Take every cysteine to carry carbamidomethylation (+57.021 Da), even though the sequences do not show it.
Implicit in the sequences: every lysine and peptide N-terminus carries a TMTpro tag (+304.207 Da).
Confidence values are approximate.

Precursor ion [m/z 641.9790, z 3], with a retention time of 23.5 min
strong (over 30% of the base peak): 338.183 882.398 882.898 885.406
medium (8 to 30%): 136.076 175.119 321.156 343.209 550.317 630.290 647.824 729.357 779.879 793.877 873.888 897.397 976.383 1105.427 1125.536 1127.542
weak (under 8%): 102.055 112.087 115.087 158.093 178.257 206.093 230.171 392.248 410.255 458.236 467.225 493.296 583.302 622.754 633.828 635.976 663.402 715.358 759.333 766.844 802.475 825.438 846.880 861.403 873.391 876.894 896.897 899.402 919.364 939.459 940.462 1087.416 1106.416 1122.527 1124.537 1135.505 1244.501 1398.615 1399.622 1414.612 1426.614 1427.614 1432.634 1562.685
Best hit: STGLREGCEYEYR [0.99]
PTMs: only the fixed ones
Precursor error: +1.8 ppm
Explained intensity: 42%
Backbone bonds with an ion: 12 of 12
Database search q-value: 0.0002
From protein: Titin (Ttn, A2ASS6)
Position in protein: 27833-27845
Species: Mus musculus
Observed mass: 1922.915 Da
Fragment assignments:
m/z 102.06: Imm-E
m/z 112.09: Imm-R-NH3
m/z 136.08: Imm-Y
m/z 158.09: y1-NH3
m/z 175.12: y1
m/z 321.16: y2-NH3
m/z 338.18: y2
m/z 392.25: b1
m/z 410.26: b5²⁺
m/z 467.23: y3
m/z 493.30: b2
m/z 550.32: b3
m/z 583.30: b8²⁺
m/z 622.75: y9-NH3²⁺
m/z 630.29: y4
m/z 635.98: precursor-H2O³⁺
m/z 647.82: b9²⁺
m/z 663.40: b4
m/z 729.36: b10²⁺
m/z 759.33: y5
m/z 766.84: y12²⁺
m/z 793.88: b11²⁺
m/z 802.48: b5-NH3
m/z 919.36: y6
m/z 976.38: y7
m/z 1087.42: y8-H2O
m/z 1105.43: y8
m/z 1244.50: y9-NH3
m/z 1414.61: y11-NH3

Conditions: This sample is of Mus musculus origin. Recorded for this sample: material: heart. The digesting enzyme was trypsin. Spectra were acquired by HCD fragmentation; the instrument was Orbitrap Fusion Lumos.